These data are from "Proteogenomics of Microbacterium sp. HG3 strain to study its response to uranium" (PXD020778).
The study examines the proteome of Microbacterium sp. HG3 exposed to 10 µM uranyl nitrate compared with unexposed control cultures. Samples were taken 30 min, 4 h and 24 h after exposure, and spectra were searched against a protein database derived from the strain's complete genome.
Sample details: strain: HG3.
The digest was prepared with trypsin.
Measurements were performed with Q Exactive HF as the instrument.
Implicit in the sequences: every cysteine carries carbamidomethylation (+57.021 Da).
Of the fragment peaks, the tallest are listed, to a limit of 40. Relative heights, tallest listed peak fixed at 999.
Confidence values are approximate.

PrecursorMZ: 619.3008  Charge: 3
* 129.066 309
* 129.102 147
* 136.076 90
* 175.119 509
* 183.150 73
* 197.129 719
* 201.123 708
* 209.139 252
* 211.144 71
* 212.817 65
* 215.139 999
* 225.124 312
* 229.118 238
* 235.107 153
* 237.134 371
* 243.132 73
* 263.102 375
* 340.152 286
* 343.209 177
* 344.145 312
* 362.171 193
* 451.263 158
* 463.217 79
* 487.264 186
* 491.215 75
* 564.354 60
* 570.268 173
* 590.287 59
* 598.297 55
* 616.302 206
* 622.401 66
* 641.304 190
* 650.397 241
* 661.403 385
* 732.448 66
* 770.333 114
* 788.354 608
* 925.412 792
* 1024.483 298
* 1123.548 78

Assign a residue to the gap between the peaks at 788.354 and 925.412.
The gap comes to 137.058. The residue that fits is histidine (H), residue mass 137.059.

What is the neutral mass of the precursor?
Subtract 1.00728 from the m/z and multiply the result by 3: 1854.881 Da.

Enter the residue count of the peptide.
It contains 17 residues.

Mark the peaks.
175.119 (y1 +R), 487.264 (y5), 616.302 (y6 +E), 788.354 (y8 +GD), 925.412 (y9 +H), 1024.483 (y10 +V), 1123.548 (y11 +V), 243.132 (b2 +EI), 598.297 (y6-H2O), 770.333 (y8-H2O), 225.124 (b2-H2O), 340.152 (b3-H2O), 215.139 (a2), 201.123 (internal-ID-CO), 209.139 (internal-VH-CO), 229.118 (internal-ID), 235.107 (internal-DF-CO), 237.134 (internal-VH), 263.102 (internal-DF), 344.145 (internal-DID), 362.171 (internal-DFV), 491.215 (internal-DIDF)

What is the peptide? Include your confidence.
EIDIDFVVHGDEGPGTR
Estimated confidence: 0.99

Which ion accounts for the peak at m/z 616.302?
The peak at m/z 616.302 is assigned to y6, which represents the last 6 residues (EGPGTR), charge 1+.

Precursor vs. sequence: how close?
Error +3.1 ppm vs. calculated m/z 619.2989.